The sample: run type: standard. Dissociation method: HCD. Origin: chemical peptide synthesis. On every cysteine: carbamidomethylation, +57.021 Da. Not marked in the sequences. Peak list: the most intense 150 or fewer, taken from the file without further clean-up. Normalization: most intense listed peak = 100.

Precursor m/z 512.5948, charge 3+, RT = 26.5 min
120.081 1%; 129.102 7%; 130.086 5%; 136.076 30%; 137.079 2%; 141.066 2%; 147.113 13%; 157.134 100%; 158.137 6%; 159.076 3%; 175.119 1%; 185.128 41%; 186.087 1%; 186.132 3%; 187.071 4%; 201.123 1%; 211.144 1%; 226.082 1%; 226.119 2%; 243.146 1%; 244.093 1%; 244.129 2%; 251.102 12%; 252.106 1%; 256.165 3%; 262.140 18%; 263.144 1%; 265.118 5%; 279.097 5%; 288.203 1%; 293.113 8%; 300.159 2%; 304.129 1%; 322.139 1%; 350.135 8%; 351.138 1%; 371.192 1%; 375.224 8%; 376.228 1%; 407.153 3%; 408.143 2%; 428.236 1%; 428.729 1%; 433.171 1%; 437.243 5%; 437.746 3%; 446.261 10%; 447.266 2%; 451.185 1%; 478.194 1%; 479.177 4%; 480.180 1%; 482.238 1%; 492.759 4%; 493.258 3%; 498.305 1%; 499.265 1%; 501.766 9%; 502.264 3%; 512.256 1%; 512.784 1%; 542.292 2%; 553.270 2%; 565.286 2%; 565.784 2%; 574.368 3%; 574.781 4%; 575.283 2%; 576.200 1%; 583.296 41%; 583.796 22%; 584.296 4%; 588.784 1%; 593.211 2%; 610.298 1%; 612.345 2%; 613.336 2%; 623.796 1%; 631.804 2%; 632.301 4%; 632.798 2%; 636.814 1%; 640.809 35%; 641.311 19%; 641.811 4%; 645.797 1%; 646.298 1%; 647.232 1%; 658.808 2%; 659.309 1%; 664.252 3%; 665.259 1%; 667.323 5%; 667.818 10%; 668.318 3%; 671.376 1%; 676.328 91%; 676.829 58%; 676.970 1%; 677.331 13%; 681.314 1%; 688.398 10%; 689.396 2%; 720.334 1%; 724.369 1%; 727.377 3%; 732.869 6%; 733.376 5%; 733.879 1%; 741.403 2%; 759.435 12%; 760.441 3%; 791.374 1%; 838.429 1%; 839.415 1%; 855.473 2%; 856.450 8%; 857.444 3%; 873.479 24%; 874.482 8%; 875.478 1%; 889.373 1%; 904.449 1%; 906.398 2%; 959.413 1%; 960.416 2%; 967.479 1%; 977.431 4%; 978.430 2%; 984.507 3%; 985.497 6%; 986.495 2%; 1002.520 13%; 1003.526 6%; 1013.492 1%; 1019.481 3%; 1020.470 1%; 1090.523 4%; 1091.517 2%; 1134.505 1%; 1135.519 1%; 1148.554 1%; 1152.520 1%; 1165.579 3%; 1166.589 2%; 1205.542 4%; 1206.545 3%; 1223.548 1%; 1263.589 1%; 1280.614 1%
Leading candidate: ALADYENANKALDK
Confidence: very strong
Molecular formula: C66H106N18O24
Monoisotopic mass: 1534.7627 Da
Precursor mass error: -0.1 ppm
Matched intensity: 89%
Precursor neutral mass: 1534.763 Da
Annotation: 129.102: y1-H2O | 130.086: y1-NH3 | 136.076: Y immonium | 137.079: Y immonium M+1 | 147.113: y1 | 157.134: a2 | 158.137: a2 M+1 | 159.076: int. AD-CO | 185.128: b2 | 186.087: int. NA | 186.132: b2 M+1 | 187.071: int. AD | 226.082: int. EN-H2O | 243.146: int. NK | 244.093: int. EN | 244.129: y2-H2O | 251.102: int. DY-CO | 252.106: int. DY-CO M+1 | 256.165: b3 | 262.140: y2 | 263.144: y2 M+1 | 265.118: int. YE-CO | 279.097: int. DY | 293.113: int. YE | 350.135: int. ADY | 351.138: int. ADY M+1 | 371.192: b4 | 375.224: y3 | 376.228: y3 M+1 | 407.153: int. YEN | 408.143: int. DYE | 428.236: y8-H2O++ | 428.729: y8-NH3++ | 437.243: y8++ | 437.746: y8++ M+1 | 446.261: y4 | 447.266: y4 M+1 | 478.194: int. YENA | 479.177: int. ADYE | 480.180: int. ADYE M+1 | 492.759: y9-H2O++ | 493.258: y9-H2O++ M+1 | 501.766: y9++ | 502.264: y9++ M+1 | 574.781: y10-NH3++ | 575.283: y10-NH3++ M+1 | 583.296: y10++ | 583.796: y10++ M+1 | 584.296: y10++ M+2 | 631.804: y11-H2O++ | 632.301: y11-NH3++ | 632.798: y11-NH3++ M+1 | 640.809: y11++ | 641.311: y11++ M+1 | 641.811: y11++ M+2 | 667.323: y12-H2O++ | 667.818: y12-NH3++ | 668.318: y12-NH3++ M+1 | 671.376: y6-NH3 | 676.328: y12++ | 676.829: y12++ M+1 | 677.331: y12++ M+2 | 688.398: y6 | 689.396: y6 M+1 | 732.869: y13++ | 733.376: y13++ M+1 | 733.879: y13++ M+2 | 759.435: y7 | 760.441: y7 M+1 | 855.473: y8-H2O | 856.450: y8-NH3 | 873.479: y8 | 874.482: y8 M+1 | 875.478: y8 M+2 | 984.507: y9-H2O | 985.497: y9-NH3 | 986.495: y9-NH3 M+1 | 1002.520: y9 | 1003.526: y9 M+1 | 1090.523: b10 | 1091.517: b10 M+1 | 1148.554: y10-NH3 | 1165.579: y10 | 1166.589: y10 M+1 | 1263.589: y11-NH3 | 1280.614: y11